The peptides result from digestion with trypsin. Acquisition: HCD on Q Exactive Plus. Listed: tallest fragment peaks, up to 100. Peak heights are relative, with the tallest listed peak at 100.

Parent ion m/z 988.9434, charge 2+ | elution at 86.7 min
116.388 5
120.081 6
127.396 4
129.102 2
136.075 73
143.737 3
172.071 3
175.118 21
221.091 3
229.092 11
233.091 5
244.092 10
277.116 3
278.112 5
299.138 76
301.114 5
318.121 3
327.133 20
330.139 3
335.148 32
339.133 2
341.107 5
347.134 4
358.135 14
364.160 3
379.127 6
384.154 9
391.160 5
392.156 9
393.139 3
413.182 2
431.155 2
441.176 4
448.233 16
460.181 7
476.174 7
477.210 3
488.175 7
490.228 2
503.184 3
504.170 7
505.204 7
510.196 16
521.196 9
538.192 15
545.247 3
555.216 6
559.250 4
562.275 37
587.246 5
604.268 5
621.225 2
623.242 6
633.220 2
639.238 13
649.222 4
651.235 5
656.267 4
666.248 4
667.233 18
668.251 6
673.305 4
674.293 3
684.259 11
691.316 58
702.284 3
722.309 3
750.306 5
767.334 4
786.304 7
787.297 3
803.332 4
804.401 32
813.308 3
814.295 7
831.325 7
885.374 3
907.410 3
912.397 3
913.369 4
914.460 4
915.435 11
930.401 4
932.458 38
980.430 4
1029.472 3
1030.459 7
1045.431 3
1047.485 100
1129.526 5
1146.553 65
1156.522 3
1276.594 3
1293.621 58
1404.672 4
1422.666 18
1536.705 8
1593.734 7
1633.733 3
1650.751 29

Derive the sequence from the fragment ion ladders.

Precursor m/z 988.9434, charge 2+, neutral mass 1975.872 Da.

Stepping through the y ions from the C-terminus, beginning from water plus a proton (19.018):
y1 175.118: +156.100 = R
y2 335.148: +160.030 = C(+57.02)
y3 448.233: +113.085 = L/I
y4 562.275: +114.042 = N
y5 691.316: +129.041 = E
y6 804.401: +113.085 = L/I
y7 932.458: +128.057 = Q
y8 1047.485: +115.027 = D
y9 1146.553: +99.068 = V
y10 1293.621: +147.068 = F
y11 1422.666: +129.045 = E
y12 1536.705: +114.039 = N
y13 1593.734: +57.029 = G
y14 1650.751: +57.017 = G
The last y ion falls 326.13 short of MH+, which corresponds to maybe Y + Y

b ladder from the N-terminus, baseline proton = 1.007:
b2 327.133: +326.126 = maybe Y + Y
b3 384.154: +57.021 = G
b4 441.176: +57.022 = G
b5 555.216: +114.040 = N
b6 684.259: +129.043 = E
b7 831.325: +147.066 = F
b8 930.401: +99.076 = V
b9 1045.431: +115.030 = D

Together the steps give [gap 326.126]GGNEFVDQLENLC[Carbamidomethyl]R, with each open stretch written as its mass. Read L as L or I.

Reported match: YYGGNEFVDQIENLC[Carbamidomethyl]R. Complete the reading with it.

326.126 = YY (calculated 326.127)
The whole peptide comes to 1975.873 Da, against 1975.872 measured.

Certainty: 99%
Annotation:
  1047.49 y8+
  299.14 a2+
  136.08 imm(Y)
  1146.55 y9+
  691.32 y5+
  1293.62 y10+
  932.46 y7+
  562.28 y4+
  804.40 y6+
  335.15 y2+
  1650.75 y14+
  175.12 y1+
  327.13 b2+
  667.23 b6-NH3+
  1422.67 y11+
  448.23 y3+
  538.19 b5-NH3+
  358.14 int GGNE
  684.26 b6+
  915.44 y7-NH3+
  229.09 int GGN
  244.09 int NE
  392.16 int YGGN
  384.15 b3+
  1536.71 y12+
  1593.73 y13+
  814.30 b7-NH3+
  1030.46 y8-NH3+
  831.33 b7+
  555.22 b5+
  120.08 imm(F)
  1129.53 y9-NH3+
  391.16 int NEF
  301.11 int GNE
  278.11 int YGG
  913.37 b8-NH3+
  656.27 a6+
  803.33 a7+
  666.25 b6-H2O+
  673.31 y5-H2O+
  980.43 prec-NH3++
  930.40 b8+
  441.18 b4+
  318.12 y2-NH3+
  172.07 int GN
  907.41 y15++
  1633.73 y14-NH3+
  1276.59 y10-NH3+
  674.29 y5-NH3+
  1045.43 b9+
  221.09 int YG
  545.25 y4-NH3+
  277.12 int EF
  1029.47 y8-H2O+
  490.23 int NEFV
  413.18 a4+